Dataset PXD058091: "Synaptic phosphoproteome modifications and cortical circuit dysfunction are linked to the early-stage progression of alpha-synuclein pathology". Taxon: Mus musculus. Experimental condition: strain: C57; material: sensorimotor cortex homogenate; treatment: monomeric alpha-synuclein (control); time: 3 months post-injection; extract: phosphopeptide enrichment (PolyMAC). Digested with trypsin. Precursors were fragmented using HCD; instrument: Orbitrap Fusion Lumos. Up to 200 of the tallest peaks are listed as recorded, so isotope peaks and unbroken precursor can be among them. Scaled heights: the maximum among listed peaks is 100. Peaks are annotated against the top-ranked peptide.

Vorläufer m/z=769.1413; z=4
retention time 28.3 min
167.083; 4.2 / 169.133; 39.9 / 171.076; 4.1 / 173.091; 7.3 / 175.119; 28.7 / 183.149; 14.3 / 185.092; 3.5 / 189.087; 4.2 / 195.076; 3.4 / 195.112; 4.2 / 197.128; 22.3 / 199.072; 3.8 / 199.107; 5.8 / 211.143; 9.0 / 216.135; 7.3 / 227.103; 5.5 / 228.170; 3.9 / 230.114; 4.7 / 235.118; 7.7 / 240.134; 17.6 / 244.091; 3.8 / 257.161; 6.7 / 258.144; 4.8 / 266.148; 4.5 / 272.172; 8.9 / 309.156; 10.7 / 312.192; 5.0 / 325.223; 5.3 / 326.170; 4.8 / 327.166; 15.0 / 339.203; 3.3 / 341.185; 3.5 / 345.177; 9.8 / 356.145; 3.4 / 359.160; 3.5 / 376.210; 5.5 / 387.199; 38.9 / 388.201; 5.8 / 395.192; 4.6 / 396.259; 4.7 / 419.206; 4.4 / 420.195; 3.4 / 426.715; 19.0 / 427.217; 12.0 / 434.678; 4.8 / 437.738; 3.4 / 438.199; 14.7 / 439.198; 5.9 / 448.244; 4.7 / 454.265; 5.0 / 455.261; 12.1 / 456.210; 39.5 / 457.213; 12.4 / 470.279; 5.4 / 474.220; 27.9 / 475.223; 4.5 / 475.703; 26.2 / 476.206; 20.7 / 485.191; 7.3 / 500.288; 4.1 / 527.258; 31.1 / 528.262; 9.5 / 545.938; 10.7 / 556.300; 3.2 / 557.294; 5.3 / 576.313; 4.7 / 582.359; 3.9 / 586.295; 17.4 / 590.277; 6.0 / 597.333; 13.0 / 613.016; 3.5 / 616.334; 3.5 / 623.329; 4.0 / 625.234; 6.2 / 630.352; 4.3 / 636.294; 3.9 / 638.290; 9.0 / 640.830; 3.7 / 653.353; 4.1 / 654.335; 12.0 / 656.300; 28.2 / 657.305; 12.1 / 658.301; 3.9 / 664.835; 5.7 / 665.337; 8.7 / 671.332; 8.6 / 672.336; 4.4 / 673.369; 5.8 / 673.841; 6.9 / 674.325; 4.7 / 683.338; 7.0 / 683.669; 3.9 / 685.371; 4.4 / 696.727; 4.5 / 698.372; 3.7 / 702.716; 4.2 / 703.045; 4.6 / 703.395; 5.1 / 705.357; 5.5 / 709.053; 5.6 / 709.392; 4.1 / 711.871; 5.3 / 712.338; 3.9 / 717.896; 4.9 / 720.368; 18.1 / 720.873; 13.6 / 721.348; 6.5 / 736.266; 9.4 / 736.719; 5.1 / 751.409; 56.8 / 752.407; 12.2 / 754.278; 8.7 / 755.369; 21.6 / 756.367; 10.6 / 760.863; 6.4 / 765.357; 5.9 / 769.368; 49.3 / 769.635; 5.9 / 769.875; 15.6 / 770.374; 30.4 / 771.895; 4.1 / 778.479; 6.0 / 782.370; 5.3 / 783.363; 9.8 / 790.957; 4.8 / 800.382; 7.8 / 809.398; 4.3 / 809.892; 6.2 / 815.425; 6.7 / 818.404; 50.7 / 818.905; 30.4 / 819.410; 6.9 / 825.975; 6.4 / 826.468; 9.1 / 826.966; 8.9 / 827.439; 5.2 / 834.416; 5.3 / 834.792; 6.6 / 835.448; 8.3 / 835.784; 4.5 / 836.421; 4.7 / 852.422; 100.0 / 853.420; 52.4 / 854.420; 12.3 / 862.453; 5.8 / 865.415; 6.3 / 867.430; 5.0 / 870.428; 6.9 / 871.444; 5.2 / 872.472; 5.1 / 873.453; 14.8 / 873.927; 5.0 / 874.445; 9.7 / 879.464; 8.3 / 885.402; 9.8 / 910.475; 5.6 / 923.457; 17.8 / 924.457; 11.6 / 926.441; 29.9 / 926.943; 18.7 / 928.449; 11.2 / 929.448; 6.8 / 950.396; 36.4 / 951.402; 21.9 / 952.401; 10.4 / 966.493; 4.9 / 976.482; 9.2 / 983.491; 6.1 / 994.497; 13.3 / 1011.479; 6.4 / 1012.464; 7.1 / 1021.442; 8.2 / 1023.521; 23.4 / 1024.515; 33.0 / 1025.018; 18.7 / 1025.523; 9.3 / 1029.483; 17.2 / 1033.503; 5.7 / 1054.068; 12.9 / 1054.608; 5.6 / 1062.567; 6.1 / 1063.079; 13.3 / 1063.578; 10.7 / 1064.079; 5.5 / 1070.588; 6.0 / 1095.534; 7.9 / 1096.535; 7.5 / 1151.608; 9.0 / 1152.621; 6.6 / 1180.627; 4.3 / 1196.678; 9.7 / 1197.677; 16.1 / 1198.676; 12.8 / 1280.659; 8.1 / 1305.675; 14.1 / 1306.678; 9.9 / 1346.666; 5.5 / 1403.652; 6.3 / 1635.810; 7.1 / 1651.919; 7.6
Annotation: 167.083 -> int(PS-H2O) | 169.133 -> int(PV-CO) | 173.091 -> b3^2 | 175.119 -> y1 | 183.149 -> int(PL-CO) | 185.092 -> int(PS) | 189.087 -> a2 | 197.128 -> int(PV) | 199.072 -> b2-H2O | 199.107 -> int(PT) | 211.143 -> int(PL) | 216.135 -> int(SK) | 227.103 -> int(EP) | 228.170 -> int(VK) | 230.114 -> int(TQ) | 235.118 -> int(PH) | 240.134 -> int(AAP) | 257.161 -> int(QK) | 258.144 -> int(KE) | 312.192 -> int(PLT) | 325.223 -> int(PVK) | 326.170 -> int(PVE) | 327.166 -> b3-H2O | 339.203 -> int(AAPV) | 341.185 -> int(TAAP) | 345.177 -> b3 | 387.199 -> y3 | 388.201 -> y3+i | 419.206 -> int(PSPH) | 426.715 -> y8-H3PO4^2 | 427.217 -> y8-H3PO4^2+i | 454.265 -> int(PLTAA) | 455.261 -> int(PTQK) | 456.210 -> b4-H2O | 457.213 -> b4-H2O+i | 474.220 -> b4 | 475.223 -> b4+i | 475.703 -> y8^2 | 476.206 -> y8^2+i | 527.258 -> y5-H3PO4 | 528.262 -> y5-H3PO4+i | 625.234 -> y5 | 653.353 -> y13-H3PO4^2 | 656.300 -> y6-H3PO4 | 657.305 -> y6-H3PO4+i | 664.835 -> b12-H2O^2 | 665.337 -> b12-NH3^2 | 673.841 -> b12^2 | 736.266 -> y6-H2O | 754.278 -> y6 | 755.369 -> y7-H3PO4 | 756.367 -> y7-H3PO4+i | 771.895 -> b14^2 | 782.370 -> b7-H2O | 783.363 -> b7-NH3 | 800.382 -> b7 | 827.439 -> b15-NH3^2 | 852.422 -> y8-H3PO4 | 853.420 -> y8-H3PO4+i | 854.420 -> y8-H3PO4+2i | 867.430 -> y24^3 | 910.475 -> y25^3 | 923.457 -> y9-H3PO4 | 924.457 -> y9-H3PO4+i | 950.396 -> y8 | 951.402 -> y8+i | 952.401 -> y8+2i | 994.497 -> y10-H3PO4 | 1021.442 -> y9 | 1054.068 -> b20-NH3^2 | 1062.567 -> b20^2 | 1095.534 -> b10-NH3 | 1096.535 -> b10-NH3+i | 1305.675 -> y13-H3PO4 | 1306.678 -> y13-H3PO4+i | 1346.666 -> b12 | 1403.652 -> y13
ID: ESKEPTQKPSPHPVKPLTAAPVEAS(ph)PDR
Probability correct: 0.90
Modified residues: phosphorylation on S25
Formula: C131H214N37O46P
Theoretical neutral mass: 3072.5281 Da
Precursor mass error: +2.6 ppm
Explained intensity: 48%
Backbone bonds with an ion: 12 of 27
Protein: Rab11 family-interacting protein 5 (Rab11fip5, Q8R361)
Residues: 506-533